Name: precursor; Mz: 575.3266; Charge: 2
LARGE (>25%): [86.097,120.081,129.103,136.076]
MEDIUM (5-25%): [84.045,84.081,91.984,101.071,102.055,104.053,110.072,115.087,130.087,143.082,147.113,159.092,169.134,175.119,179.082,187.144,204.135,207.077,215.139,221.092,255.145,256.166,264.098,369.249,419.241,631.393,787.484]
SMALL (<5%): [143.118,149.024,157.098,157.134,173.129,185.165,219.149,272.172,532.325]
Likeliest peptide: (carb)-YGVGVVLFPR
How sure: fairly high
Elemental formula: C55H84N14O13 | Monoisotopic mass: 1148.6342 Da | Matched intensity: 65%
Labelled peaks: 86.097: Imm-L/I | 120.081: Imm-F | 129.103: internal-GV-CO | 136.076: Imm-Y | 157.098: internal-GV | 175.119: y1 | 179.082: a1 | 207.077: b1 | 255.145: y2-NH3 | 256.166: internal-VGV | 264.098: b2 | 272.172: y2 | 369.249: internal-GVVL | 419.241: y3 | 532.325: y4 | 631.393: y5 | 787.484: y7

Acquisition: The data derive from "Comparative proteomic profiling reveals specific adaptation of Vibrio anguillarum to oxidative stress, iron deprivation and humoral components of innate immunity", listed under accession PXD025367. Source organism: Vibrio anguillarum. Cleaved with trypsin. The instrument in this experiment was Q Exactive; ions were fragmented by HCD.